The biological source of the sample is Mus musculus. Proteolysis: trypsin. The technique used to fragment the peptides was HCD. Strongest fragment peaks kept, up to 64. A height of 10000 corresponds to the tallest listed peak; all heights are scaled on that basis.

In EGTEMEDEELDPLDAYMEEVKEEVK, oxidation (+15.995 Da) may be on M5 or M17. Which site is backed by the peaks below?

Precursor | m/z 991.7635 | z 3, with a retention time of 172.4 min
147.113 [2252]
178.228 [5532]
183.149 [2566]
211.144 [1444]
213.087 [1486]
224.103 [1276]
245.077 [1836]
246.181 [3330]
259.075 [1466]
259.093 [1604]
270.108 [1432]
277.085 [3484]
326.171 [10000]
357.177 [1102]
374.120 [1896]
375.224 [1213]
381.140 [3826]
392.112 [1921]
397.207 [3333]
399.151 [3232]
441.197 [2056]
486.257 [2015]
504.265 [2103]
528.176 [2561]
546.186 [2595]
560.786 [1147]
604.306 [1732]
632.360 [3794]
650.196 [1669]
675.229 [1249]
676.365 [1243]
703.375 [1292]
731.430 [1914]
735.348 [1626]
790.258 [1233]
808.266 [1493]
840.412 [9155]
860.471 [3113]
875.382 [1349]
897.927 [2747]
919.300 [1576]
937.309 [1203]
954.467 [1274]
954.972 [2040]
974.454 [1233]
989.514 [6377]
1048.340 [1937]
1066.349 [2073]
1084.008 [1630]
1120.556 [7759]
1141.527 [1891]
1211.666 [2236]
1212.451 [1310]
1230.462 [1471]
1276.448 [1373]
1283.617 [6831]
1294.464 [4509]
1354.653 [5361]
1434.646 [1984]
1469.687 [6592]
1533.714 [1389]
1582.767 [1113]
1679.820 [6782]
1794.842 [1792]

It is M5, and not M17, that fits y14^2 at 840.412, y9 at 1120.556 and y10 at 1283.617. Localized to M5: EGTEM(+15.99)EDEELDPLDAYMEEVKEEVK.

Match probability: 99%
Identified fragments: y1 = 147.11 | y2 = 246.18 | y3 = 375.22 | y4 = 504.27 | y5 = 632.36 | y6 = 731.43 | y7 = 860.47 | y8 = 989.51 | y9 = 1120.56 | y9^2 = 560.79 | y10 = 1283.62 | y11 = 1354.65 | y12 = 1469.69 | y12^2 = 735.35 | y13 = 1582.77 | y14 = 1679.82 | y14^2 = 840.41 | y15 = 1794.84 | y15^2 = 897.93 | y16^2 = 954.47 | b7 = 808.27 | b8 = 937.31 | b9 = 1066.35 | b11 = 1294.46 | y4-H2O = 486.26 | b3-H2O = 270.11 | b4-H2O = 399.15 | b5-H2O = 546.19 | b6-H2O = 675.23 | b7-H2O = 790.26 | b8-H2O = 919.30 | b9-H2O = 1048.34 | b11-CH4SO = 1230.46 | b11-H2O = 1276.45 | internal PL-CO = 183.15 | internal PL = 211.14 | internal DP = 213.09 | internal ED = 245.08 | internal EM(+15.99)-H2O = 259.08 | internal EE = 259.09 | internal EM(+15.99) = 277.09 | internal LDP = 326.17 | internal EDE = 374.12 | internal M(+15.99)ED = 392.11 | internal PLDA = 397.21 | internal DPLD = 441.20 | y16^2 isotope = 954.97